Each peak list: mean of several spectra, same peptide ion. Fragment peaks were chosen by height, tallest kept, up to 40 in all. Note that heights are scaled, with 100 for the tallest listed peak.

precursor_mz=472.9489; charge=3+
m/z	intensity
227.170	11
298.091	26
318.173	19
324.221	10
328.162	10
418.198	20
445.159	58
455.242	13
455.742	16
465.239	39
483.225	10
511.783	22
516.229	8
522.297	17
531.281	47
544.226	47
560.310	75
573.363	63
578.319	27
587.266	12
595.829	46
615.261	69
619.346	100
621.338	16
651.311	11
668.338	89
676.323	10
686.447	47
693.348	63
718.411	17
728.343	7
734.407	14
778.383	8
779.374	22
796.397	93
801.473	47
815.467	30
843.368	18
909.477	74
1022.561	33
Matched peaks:
ion	m/z
y(3)	418.20
y(4)	531.28
y(5)	668.34
y(6)	796.40
y(7)	909.48
y(7)^2+	455.24
y(8)	1022.56
y(8)^2+	511.78
y(9)^2+	560.31
y(10)^2+	595.83
b(2)	227.17
y(5)-NH3	651.31
y(6)-H2O	778.38
y(6)-NH3	779.37
internal-PLL	324.22
Peptide call: LLAPLLQHLQDR
Confidence: very strong, 99%
Mods: none | Chemical formula: C64H109N19O17 | Cleavages seen: 8 of 11

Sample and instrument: The sample was prepared from Zea mays. The peptide ions were fragmented by CID.